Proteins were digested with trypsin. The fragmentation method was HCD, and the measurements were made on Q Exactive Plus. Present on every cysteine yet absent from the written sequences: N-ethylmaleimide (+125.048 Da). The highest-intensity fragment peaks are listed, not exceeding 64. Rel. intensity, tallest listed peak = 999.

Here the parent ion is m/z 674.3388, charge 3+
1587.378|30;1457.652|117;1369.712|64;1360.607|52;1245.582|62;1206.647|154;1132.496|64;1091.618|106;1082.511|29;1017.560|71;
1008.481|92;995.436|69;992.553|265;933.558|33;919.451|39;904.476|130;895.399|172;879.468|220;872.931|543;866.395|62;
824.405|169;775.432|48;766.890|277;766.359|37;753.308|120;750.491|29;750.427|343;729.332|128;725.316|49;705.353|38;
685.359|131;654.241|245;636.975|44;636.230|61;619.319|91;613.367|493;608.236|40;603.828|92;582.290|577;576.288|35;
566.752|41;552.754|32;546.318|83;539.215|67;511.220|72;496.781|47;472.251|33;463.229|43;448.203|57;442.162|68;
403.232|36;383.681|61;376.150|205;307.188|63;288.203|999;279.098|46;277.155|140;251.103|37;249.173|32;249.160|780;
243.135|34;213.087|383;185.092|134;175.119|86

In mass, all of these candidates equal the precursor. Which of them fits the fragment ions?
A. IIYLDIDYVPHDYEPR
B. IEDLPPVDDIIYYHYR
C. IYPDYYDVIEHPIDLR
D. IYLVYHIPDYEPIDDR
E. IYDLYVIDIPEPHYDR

C
How many b and y ions match? 1 for A, 2 for B, 19 for C, 3 for D and 3 for E.

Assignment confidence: secure, 99%
Annotated peaks: 175.119 = y1, 288.203 = y2, 403.232 = y3, 613.367 = y5, 307.188 = y5++, 750.427 = y6, 879.468 = y7, 992.553 = y8, 496.781 = y8++, 1091.618 = y9, 546.318 = y9++, 1206.647 = y10, 603.828 = y10++, 1369.712 = y11, 685.359 = y11++, 766.890 = y12++, 824.405 = y13++, 872.931 = y14++, 582.290 = y14+++, 277.155 = b2, 249.160 = a2, 185.092 = internal PD-CO, 213.087 = internal PD, 243.135 = internal IE, 251.103 = internal DY-CO, 279.098 = internal DY, 376.150 = internal YPD, 442.162 = internal DYY, 463.229 = internal HPID, 539.215 = internal YPDY, 654.241 = internal PDYYD, 753.308 = internal PDYYDV